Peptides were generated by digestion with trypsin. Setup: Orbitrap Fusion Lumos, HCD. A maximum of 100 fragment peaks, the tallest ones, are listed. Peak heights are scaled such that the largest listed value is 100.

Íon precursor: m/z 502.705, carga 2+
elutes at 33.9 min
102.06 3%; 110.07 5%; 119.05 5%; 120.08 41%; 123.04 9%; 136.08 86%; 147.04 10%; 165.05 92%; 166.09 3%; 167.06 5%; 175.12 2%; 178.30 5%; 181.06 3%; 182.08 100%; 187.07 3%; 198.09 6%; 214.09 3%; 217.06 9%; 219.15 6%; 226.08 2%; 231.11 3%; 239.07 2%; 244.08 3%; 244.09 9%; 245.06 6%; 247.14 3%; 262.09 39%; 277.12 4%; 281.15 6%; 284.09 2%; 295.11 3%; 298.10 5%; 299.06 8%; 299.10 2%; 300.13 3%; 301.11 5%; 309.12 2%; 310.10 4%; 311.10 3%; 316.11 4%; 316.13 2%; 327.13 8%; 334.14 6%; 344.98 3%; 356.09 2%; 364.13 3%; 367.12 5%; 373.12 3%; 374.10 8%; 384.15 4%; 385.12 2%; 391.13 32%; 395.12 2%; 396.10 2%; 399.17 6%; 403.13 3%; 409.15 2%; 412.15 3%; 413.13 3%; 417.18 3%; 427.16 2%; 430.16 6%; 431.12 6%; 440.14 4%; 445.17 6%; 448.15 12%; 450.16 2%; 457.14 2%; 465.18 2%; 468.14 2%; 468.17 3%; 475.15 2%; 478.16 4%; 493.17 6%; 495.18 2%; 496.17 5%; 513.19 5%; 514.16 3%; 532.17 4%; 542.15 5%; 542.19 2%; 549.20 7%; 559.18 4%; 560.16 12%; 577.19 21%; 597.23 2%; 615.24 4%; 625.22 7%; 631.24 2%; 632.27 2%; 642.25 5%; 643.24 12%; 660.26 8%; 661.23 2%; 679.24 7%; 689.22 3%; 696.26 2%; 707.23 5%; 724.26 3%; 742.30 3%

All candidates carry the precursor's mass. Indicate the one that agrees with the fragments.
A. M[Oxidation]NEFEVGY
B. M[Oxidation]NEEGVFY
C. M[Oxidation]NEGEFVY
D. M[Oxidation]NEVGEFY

Candidate C.

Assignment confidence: 0.99
Matched peaks: E immonium (102.06) | F immonium (120.08) | Y immonium (136.08) | y1 (182.08) | int(EG) (187.07) | b2-CH4SO (198.09) | int(FV-CO) (219.15) | int(NE-H2O) (226.08) | b2-H2O (244.08) | int(NE) (244.09) | b2-NH3 (245.06) | int(FV) (247.14) | b2 (262.09) | int(EF) (277.12) | y2 (281.15) | int(EGE-H2O) (298.10) | int(NEG) (301.11) | int(EGE) (316.11) | int(GEF-H2O) (316.13) | b3-CH4SO (327.13) | int(GEF) (334.14) | b3-H2O (373.12) | b3-NH3 (374.10) | b4-CH4SO (384.15) | b3 (391.13) | int(NEGE) (430.16) | b4-NH3 (431.12) | b4 (448.15) | b5-CH4SO (513.19) | a5 (549.20) | b5-H2O (559.18) | b5-NH3 (560.16) | b5 (577.19) | b6-CH4SO (660.26) | a6 (696.26) | b6-NH3 (707.23) | b6 (724.26)